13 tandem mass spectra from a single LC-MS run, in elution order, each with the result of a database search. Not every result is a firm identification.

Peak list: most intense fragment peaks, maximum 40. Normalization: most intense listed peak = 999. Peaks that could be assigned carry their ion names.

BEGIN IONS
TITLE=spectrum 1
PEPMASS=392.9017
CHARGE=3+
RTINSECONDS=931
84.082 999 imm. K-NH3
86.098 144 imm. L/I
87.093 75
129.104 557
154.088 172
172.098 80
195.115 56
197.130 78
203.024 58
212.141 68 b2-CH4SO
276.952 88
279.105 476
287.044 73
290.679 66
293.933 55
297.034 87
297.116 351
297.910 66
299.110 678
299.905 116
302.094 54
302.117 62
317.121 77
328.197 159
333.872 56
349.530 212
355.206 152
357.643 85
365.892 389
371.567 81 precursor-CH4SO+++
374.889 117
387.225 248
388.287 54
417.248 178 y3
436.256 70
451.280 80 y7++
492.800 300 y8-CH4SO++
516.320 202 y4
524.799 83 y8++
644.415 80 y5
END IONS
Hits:
1. KM[+15.9949]KEKVERI: 99%
Precursor mass error: +11.6 ppm | Explained intensity: 31% | Neutral mass: 1175.683 Da

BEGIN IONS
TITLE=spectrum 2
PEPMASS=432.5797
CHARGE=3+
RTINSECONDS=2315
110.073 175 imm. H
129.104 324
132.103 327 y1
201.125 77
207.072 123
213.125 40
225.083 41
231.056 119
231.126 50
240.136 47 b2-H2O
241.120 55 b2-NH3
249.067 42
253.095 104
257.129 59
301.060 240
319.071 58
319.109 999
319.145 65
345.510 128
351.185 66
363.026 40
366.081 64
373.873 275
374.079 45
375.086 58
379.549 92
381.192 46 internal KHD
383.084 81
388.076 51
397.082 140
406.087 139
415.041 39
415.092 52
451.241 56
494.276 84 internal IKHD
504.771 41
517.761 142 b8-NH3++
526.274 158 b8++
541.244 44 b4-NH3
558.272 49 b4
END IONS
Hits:
1. KEYHIKHDIL: 90%
Precursor mass error: +10.7 ppm | Explained intensity: 23% | Neutral mass: 1294.717 Da

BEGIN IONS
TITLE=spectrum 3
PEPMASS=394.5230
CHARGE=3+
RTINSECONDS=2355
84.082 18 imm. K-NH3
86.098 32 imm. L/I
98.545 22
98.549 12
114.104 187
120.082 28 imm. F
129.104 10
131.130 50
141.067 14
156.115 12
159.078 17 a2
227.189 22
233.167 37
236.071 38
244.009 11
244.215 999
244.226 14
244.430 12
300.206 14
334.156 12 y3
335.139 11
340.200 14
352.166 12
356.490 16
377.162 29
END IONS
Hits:
1. GEFDKDRDSI: 60%
2. GTMSVESEQLT: 5%
3. other: 35%
Neutral mass: 1180.547 Da

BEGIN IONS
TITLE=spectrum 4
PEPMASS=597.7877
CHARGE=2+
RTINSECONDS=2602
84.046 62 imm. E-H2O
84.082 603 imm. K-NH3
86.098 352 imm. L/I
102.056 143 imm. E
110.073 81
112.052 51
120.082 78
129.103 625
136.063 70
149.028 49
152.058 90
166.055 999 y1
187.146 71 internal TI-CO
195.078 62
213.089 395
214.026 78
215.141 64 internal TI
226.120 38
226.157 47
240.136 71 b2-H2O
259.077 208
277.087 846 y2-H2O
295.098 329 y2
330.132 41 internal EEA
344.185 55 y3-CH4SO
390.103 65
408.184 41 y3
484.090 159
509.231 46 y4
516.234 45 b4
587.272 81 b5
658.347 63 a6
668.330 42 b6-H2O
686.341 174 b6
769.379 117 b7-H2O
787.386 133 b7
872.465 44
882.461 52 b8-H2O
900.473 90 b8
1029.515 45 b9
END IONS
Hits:
1. KEEEAVTIEM[+15.9949]: 99%
Precursor mass error: +10.3 ppm | Explained intensity: 68% | Neutral mass: 1193.561 Da

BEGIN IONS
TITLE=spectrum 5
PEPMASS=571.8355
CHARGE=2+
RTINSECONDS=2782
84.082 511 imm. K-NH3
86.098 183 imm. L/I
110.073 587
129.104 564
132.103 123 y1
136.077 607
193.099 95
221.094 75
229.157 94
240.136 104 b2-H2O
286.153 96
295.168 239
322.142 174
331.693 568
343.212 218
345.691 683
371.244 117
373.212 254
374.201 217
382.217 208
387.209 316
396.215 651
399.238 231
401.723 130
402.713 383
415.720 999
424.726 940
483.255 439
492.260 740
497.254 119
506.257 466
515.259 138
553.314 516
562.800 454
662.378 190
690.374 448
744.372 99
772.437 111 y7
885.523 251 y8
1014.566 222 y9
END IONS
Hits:
1. KELNERVAAL: 90%
Precursor mass error: +9.6 ppm | Explained intensity: 11% | Neutral mass: 1141.656 Da
Further peaks fit a co-eluting peptide: RELPGHTGYL, charge 2, m/z 571.81; its peaks: 286.153 = b2; 295.168 = y2; 399.238 = b3; 553.314 = b5; 690.374 = b6; 744.372 = y7

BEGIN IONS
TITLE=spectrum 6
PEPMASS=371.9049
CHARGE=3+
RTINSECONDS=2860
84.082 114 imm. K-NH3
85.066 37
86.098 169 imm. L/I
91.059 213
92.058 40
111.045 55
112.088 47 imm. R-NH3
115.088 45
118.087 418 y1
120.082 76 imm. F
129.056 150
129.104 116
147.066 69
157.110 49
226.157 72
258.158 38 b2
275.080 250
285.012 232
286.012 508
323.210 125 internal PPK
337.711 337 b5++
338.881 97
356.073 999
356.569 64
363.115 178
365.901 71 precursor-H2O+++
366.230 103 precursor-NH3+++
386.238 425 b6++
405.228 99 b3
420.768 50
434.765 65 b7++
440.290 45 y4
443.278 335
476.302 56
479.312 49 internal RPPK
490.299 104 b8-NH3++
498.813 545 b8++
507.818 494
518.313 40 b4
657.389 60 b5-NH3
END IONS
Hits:
1. RTFLRPPKV: 99%
Precursor mass error: +9.9 ppm | Explained intensity: 42% | Neutral mass: 1112.693 Da

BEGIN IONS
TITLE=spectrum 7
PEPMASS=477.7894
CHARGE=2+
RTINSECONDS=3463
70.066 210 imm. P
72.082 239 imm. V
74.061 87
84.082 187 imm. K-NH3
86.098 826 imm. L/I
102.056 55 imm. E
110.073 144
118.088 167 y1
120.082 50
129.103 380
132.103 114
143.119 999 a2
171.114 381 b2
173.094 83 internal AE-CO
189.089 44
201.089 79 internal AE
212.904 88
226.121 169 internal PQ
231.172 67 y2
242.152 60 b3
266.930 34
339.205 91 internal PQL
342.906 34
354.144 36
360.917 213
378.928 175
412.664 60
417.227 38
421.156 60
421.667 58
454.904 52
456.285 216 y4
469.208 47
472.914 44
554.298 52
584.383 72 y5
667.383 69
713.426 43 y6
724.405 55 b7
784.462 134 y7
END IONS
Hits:
1. GLAEKPQLV: 95%
Precursor mass error: +10.1 ppm | Explained intensity: 69% | Neutral mass: 953.564 Da

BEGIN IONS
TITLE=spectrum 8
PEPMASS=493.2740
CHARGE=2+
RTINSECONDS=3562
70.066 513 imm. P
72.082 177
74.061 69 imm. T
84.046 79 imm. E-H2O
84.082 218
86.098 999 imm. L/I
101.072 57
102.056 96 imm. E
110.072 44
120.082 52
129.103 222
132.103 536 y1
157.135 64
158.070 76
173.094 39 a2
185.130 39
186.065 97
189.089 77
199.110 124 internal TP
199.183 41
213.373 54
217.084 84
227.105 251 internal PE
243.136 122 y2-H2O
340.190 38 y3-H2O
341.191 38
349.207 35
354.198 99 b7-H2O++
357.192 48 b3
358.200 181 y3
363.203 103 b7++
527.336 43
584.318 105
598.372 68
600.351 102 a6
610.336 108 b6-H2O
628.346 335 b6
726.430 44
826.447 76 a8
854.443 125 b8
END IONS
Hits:
1. AERLGTPEL: 99%
Precursor mass error: +9.6 ppm | Explained intensity: 71% | Neutral mass: 984.533 Da

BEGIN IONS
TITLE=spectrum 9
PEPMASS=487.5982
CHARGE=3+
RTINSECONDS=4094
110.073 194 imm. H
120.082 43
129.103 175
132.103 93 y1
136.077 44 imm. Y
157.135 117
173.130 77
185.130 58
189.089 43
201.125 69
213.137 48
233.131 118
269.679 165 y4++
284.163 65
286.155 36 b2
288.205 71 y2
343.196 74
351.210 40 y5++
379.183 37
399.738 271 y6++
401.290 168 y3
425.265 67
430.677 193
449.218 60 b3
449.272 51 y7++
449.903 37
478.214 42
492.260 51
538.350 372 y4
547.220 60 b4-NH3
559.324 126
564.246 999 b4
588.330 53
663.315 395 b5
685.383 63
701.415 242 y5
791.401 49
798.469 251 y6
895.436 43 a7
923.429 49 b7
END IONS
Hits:
1. REYDVPYHIRL: 99%
Precursor mass error: +10.6 ppm | Explained intensity: 69% | Neutral mass: 1459.773 Da

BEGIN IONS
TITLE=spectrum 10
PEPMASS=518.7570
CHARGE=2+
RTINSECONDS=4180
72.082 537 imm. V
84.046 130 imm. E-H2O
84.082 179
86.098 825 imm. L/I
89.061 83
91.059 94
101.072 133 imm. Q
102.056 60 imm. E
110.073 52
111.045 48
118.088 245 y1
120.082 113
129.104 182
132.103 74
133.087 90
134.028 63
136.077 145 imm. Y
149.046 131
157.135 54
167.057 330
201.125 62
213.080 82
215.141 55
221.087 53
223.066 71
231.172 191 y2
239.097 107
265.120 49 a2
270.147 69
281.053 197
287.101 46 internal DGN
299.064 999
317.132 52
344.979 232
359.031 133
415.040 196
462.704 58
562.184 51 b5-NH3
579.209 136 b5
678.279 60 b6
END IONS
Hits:
1. YEDGNVQLV: 99%
Precursor mass error: +11.7 ppm | Explained intensity: 40% | Neutral mass: 1035.499 Da

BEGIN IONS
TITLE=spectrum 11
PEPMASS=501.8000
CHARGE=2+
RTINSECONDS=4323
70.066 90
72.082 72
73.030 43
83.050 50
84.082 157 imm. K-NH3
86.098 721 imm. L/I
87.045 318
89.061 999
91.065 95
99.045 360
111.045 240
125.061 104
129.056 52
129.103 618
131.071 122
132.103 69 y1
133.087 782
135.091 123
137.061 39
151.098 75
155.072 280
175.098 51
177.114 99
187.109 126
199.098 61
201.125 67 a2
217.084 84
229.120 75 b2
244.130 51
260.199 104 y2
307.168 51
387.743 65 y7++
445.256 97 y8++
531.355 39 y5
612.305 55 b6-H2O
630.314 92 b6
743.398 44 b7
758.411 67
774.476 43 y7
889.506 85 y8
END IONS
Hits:
1. IDDKGTIKL: 99%
Precursor mass error: +9.7 ppm | Explained intensity: 25% | Neutral mass: 1001.585 Da

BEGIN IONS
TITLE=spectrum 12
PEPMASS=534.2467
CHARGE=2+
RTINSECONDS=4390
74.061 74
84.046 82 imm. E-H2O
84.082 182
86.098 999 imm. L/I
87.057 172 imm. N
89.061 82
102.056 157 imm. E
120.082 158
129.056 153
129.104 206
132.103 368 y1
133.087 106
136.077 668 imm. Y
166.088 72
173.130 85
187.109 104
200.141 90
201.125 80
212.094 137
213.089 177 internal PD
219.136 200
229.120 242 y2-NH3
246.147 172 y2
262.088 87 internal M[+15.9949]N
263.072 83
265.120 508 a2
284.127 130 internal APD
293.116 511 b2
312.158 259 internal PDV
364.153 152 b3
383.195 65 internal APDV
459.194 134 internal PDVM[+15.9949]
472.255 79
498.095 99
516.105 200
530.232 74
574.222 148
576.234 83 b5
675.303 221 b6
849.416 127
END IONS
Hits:
1. YEAPDVM[+15.9949]NL: 99%
Precursor mass error: +13.8 ppm | Explained intensity: 67% | Neutral mass: 1066.479 Da

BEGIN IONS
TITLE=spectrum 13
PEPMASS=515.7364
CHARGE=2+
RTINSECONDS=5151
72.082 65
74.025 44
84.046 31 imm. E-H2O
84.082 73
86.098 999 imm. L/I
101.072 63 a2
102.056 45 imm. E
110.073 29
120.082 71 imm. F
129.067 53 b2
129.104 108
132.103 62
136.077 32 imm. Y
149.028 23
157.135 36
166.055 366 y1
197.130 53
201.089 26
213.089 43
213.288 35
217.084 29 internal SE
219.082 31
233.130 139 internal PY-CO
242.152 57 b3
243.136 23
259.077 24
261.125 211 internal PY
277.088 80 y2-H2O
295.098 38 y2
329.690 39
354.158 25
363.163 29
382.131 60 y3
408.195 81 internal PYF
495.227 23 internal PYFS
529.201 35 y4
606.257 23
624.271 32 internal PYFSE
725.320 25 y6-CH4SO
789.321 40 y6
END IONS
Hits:
1. GALPYFSEM[+15.9949]: 99%
Precursor mass error: +10.2 ppm | Explained intensity: 76% | Neutral mass: 1029.458 Da

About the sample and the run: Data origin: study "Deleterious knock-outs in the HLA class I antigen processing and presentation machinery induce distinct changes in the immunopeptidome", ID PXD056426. Sampled organism(s): Homo sapiens. The study examines how knocking out single genes of the HLA class I antigen processing and presentation machinery (B2M, TAP1, TAP2, TAPBP, IRF2, PDIA3, ERAP1, GANAB, SPPL3, CANX, CALR) in isogenic HAP1 cells changes the presented immunopeptidome compared with wild type cells. Three biological replicates per clone were immunoprecipitated for HLA-I peptides and measured by DDA and DIA, alongside shotgun proteomics. Sample conditions: strain: HAP1; material: cultured cells; extract: HLA class I immunopeptides (W6/32 immunoprecipitation). There was no protease digestion in this experiment. Measured on Q Exactive HF (HCD).